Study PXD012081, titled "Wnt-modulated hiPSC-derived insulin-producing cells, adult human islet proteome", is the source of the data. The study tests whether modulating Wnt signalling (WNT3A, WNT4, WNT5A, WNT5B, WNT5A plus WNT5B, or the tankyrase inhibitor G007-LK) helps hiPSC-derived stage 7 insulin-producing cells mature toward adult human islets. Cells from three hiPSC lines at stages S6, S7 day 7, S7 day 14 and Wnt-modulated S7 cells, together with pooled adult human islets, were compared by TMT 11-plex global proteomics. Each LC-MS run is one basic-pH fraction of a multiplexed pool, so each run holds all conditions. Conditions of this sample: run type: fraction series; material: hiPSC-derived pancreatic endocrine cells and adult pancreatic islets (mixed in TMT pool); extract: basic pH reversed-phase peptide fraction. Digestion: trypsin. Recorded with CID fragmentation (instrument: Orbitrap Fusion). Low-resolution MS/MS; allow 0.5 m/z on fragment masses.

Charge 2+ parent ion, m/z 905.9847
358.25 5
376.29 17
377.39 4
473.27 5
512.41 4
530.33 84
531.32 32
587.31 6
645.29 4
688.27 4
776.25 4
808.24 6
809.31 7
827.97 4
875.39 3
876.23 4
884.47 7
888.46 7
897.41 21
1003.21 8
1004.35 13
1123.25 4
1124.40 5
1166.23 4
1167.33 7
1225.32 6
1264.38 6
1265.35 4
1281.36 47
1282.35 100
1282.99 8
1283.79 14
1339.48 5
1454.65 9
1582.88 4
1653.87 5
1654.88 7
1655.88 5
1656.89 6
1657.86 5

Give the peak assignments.
376.29 is y1+ +K(tmt) | 473.27 is y2+ +P | 530.33 is y3+ +G | 645.29 is y4+ +D | 587.31 is b3+ +(tmt)-QTQ | 688.27 is b4+ +T | 512.41 is y3-H2O+ | 377.39 is y1+ M+1 | 531.32 is y3+ M+1

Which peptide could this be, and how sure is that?
  (tmt)-QTQTSEVYDGPK(tmt) - 99%

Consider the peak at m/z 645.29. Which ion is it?
Ion: y4+. m/z: 645.29. Corresponds to the last 4 residues (DGPK), charge 1+.

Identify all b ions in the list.
b3 and b4.